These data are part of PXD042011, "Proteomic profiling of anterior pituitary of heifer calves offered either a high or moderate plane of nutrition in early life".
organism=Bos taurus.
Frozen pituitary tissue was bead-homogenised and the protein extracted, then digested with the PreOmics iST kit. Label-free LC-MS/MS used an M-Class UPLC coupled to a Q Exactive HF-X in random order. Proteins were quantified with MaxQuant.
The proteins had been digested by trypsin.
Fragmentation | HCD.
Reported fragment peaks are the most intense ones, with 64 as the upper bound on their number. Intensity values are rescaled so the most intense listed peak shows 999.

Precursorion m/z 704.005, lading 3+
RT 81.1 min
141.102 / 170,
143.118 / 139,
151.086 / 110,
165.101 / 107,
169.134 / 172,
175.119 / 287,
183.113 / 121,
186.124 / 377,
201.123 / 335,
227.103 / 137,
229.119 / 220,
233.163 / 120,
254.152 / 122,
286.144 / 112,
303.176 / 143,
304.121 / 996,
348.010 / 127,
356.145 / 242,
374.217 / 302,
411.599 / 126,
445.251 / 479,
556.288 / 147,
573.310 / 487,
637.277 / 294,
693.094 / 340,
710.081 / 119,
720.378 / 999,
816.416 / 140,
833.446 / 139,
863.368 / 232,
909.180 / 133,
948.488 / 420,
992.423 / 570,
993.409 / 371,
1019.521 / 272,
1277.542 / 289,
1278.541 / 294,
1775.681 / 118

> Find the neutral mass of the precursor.
2108.993 Da, which is the difference m/z − 1.00728 multiplied by 3.

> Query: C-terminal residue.
It is arginine (R).

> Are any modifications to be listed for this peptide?
No reportable modification.

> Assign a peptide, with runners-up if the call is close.
FRDMSPEEVADLFQAAQR (very strong, 99%)

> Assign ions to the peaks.
y1 (175.119) | int EV-CO (201.123) | int PE (227.103) | int EV (229.119) | y2 (303.176) | int PEE (356.145) | y3 (374.217) | y4 (445.251) | y5-NH3 (556.288) | y5 (573.310) | b5 (637.277) | y6 (720.378) | b7 (863.368) | y8 (948.488) | b8 (992.423) | y9 (1019.521) | b11 (1277.542) | b11 13C (1278.541)

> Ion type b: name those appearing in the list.
b5, b7, b8 and b11.

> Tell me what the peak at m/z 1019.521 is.
m/z 1019.521 is y9: the last 9 residues (ADLFQAAQR), charge 1+.

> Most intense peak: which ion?
Peak at m/z 720.378, assigned y6: the last 6 residues (FQAAQR), charge 1+.

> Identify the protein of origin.
Bis(5'-adenosyl)-triphosphatase (FHIT, Q1KZG4), residues 47 to 64.